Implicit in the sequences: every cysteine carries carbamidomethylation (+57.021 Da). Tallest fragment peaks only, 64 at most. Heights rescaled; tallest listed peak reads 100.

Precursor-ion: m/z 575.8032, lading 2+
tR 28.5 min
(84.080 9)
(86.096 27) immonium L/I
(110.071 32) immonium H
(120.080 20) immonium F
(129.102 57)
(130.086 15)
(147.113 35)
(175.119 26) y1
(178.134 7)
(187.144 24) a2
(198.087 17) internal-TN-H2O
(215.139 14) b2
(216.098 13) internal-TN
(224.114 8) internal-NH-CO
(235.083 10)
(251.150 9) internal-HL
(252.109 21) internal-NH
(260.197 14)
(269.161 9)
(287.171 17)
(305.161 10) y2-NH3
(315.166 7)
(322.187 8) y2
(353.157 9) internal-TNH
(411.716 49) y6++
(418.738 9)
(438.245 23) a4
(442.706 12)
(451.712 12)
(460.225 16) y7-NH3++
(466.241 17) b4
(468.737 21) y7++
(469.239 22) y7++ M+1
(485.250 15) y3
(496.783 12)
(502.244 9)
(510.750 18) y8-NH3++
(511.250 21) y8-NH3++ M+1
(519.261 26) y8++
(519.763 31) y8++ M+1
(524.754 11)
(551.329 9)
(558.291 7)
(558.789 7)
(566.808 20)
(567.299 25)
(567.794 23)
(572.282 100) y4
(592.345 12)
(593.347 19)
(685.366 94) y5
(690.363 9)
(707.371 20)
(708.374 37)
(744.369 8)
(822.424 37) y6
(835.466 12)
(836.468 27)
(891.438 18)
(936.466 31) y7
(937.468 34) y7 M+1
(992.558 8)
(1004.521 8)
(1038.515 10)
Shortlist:
1) LTNHLSYFR (0.99)
Modifications: none; Calculated mass: 1149.5931 Da; Matched intensity: 60%; Bonds covered: 8 of 8; Observed mass: 1149.592 Da

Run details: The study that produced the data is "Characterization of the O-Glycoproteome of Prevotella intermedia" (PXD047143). The biological source of the sample is Prevotella intermedia ATCC 25611 = DSM 20706. Sample details: strain: ATCC 25611. Digestion of the proteins employed trypsin. What were the spectra measured on? Orbitrap Fusion Lumos.